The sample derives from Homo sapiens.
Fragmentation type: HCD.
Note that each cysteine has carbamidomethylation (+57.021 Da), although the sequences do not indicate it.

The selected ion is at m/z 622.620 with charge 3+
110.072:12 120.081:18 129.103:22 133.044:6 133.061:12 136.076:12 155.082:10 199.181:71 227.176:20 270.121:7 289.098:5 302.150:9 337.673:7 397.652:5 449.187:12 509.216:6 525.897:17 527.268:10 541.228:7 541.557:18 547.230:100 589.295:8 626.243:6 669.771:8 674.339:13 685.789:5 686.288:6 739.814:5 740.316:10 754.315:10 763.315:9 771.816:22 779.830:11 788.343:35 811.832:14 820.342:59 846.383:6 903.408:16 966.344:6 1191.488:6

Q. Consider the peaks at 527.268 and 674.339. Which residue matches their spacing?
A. They sit 147.071 apart, and that matches phenylalanine (F) (residue mass 147.068).

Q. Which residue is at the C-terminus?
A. Asparagine [N].

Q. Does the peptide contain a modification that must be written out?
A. Yes, oxidation on M6.

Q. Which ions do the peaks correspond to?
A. y1 +N 133.061, y2 +H 270.121, y4 +TR 527.268, y5 +F 674.339, y5^2 337.673, y7 +GD 846.383, y8 +G 903.408, y10 +CQ 1191.488, y11^2 +M(ox) 669.771, y13^2 +GF 771.816, y14^2 +P 820.342, y14^3 547.230, b2 +II 227.176, y13-CH4SO^2 739.814, y14-CH4SO^2 788.343, y14-NH3^2 811.832, a2 199.181, internal PG 155.082, internal CQ 289.098, internal PGF 302.150, internal PGFM(ox) 449.187, immonium H 110.072, immonium F 120.081, immonium C(cam) 133.044

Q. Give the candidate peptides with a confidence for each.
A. IIPGFM(ox)CQGGDFTRHN, 99%